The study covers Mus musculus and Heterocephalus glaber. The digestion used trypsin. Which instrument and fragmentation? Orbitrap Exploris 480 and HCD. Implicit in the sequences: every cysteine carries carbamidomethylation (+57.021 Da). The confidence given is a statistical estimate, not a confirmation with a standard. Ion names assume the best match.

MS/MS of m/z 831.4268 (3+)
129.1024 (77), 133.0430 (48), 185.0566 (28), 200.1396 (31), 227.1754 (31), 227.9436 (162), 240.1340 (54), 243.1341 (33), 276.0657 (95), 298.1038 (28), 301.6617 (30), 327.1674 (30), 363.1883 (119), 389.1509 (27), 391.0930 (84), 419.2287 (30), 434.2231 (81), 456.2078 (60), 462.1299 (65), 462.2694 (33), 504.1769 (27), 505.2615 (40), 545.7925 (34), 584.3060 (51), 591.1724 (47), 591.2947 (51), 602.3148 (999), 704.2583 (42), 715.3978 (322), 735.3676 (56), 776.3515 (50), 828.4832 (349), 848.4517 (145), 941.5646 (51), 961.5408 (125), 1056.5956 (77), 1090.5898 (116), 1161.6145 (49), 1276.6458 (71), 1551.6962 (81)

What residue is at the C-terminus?
K (lysine).

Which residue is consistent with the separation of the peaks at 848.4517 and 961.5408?
The interval measures 113.0891 and matches leucine or isoleucine (L/I), residue mass 113.0841.

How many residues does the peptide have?
The peptide is 23 residues long.

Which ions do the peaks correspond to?
363.19	y3
434.22	y4
505.26	y5
602.31	y6
301.66	y6++
715.40	y7
828.48	y8
941.56	y9
1056.60	y10
200.14	b2
462.27	b4
735.37	b7
848.45	b8
961.54	b9
1090.59	b10
545.79	b10++
1161.61	b11
1276.65	b12
1551.70	b14
776.35	b14++
129.10	y1-H2O
584.31	y6-H2O
227.18	int(IL)
240.13	int(PAA)
243.13	int(LE)
276.07	int(DC)
327.17	int(PAAS)
389.15	int(CDI)
391.09	int(DCD)
456.21	int(PAASE)
462.13	int(ADCD)
504.18	int(DCDI)
133.04	imm(C(cam))

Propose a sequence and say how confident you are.
1) AKVYEGSILEADCDILIPAASEK	0.99

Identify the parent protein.
Glutamate dehydrogenase 1, mitochondrial (Glud1, P26443, Mus musculus), residues 364 to 386.

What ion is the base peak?
m/z 602.3148 is identified as y6, representing the last 6 residues (PAASEK), charge 1+.